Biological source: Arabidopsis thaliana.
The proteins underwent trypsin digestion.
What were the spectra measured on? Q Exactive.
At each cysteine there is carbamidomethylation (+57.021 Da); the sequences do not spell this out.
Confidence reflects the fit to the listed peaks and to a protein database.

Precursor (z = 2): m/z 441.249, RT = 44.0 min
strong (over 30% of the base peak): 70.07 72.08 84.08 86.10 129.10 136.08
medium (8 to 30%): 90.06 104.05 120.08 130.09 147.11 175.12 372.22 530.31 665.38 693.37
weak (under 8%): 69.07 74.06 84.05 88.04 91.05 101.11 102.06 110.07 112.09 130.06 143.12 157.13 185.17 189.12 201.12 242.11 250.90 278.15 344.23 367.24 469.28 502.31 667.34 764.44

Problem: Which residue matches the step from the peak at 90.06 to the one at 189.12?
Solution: Delta = 99.06; match: valine (V) (residue mass 99.07).

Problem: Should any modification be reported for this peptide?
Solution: Nope.

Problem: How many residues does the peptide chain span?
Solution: 7 residues.

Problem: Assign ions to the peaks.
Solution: y1 +A = 90.06, y2 +V = 189.12, b3 +RPI = 367.24, b4 +Y = 530.31, b5 +Y = 693.37, a4 = 502.31, a5 = 665.38, imm P = 70.07, imm V = 72.08, imm L/I = 86.10, imm R-NH3 = 112.09, imm Y = 136.08

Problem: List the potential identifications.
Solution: RPIYYVA
Est. probability: 90%
Not ruled out: none found

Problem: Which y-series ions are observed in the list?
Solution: y1 and y2.

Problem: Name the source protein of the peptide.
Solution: UPF0057 membrane protein At2g24040 (At2g24040, O82232), residues 69 to 75.